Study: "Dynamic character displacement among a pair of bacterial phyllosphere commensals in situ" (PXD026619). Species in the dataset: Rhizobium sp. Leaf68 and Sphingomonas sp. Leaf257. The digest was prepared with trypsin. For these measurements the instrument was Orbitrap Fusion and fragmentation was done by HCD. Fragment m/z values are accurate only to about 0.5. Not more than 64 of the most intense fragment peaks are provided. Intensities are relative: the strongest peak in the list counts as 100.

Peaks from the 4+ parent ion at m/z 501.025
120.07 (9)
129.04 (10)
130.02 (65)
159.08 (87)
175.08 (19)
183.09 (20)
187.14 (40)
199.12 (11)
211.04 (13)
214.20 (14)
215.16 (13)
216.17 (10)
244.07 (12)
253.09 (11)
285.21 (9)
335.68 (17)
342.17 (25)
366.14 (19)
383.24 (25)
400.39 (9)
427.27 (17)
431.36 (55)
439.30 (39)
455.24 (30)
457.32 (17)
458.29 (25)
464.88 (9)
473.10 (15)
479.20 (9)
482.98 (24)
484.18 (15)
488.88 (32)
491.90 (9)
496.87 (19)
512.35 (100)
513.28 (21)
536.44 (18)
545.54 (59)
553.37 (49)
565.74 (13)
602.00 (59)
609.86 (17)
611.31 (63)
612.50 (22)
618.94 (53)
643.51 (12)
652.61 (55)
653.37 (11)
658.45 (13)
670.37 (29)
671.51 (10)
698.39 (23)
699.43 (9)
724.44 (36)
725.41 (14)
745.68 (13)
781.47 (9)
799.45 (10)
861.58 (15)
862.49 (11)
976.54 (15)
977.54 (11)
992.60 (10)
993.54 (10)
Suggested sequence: RQGIGWTLLDHLVEHAR
ID confidence: 99%
Modified residues: none
Explained intensity: 56%
Backbone bonds with an ion: 12 of 16
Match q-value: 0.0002
Order not fixed by the main ion series: R1-Q2, G5-W6, V13-E14, H15-A16
Peak annotations:
175.08 y1 +R
383.24 y3 +HA
611.31 y5 +VE
724.44 y6 +L
861.58 y7 +H
431.36 y7²⁺
976.54 y8 +D
488.88 y8²⁺
545.54 y9²⁺ +L
602.00 y10²⁺ +L
652.61 y11²⁺ +T
285.21 b2 +RQ
342.17 b3 +G
455.24 b4 +I
698.39 b6 +GW
799.45 b7 +T
400.39 b7²⁺
781.47 b7-H2O
129.04 a1
670.37 a6
512.35 b5 or y4
745.68 b13²⁺ or y12²⁺
496.87 parent-H2O⁴⁺
159.08 imm W
612.50 y5 M+1
699.43 b6 M+1
725.41 y6 M+1
862.49 y7 M+1
977.54 y8 M+1